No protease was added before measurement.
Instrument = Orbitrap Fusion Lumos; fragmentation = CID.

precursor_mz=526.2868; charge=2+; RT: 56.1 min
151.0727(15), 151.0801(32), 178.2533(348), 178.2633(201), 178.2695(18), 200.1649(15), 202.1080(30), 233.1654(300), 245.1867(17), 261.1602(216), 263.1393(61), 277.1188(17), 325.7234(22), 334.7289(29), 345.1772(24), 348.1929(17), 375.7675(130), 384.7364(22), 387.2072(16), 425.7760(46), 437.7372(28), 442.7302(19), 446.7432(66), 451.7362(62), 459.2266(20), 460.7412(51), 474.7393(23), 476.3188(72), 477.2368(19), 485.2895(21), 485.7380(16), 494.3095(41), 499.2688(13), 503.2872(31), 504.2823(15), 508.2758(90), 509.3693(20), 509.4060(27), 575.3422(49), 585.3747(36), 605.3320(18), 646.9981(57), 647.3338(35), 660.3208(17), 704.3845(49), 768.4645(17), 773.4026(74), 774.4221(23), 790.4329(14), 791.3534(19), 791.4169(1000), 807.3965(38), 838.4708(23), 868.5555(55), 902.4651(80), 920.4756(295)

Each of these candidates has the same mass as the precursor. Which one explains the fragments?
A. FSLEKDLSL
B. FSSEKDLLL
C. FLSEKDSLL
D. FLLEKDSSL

Option C. Matched b and y ions per candidate: 7 for A, 4 for B, 11 for C and 5 for D.

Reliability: 99%
Peak annotations:
791.4169,y7
233.1654,a2
920.4756,b8
261.1602,b2
902.4651,b8-H2O
773.4026,y7-H2O
451.7362,b8-H2O++
460.7412,b8++
704.3845,y6
575.3422,y5
807.3965,b7
345.1772,int(SEK)
459.2266,b4-H2O
477.2368,b4
605.3320,b5
348.1929,b3
245.1867,y2
387.2072,y7-H2O++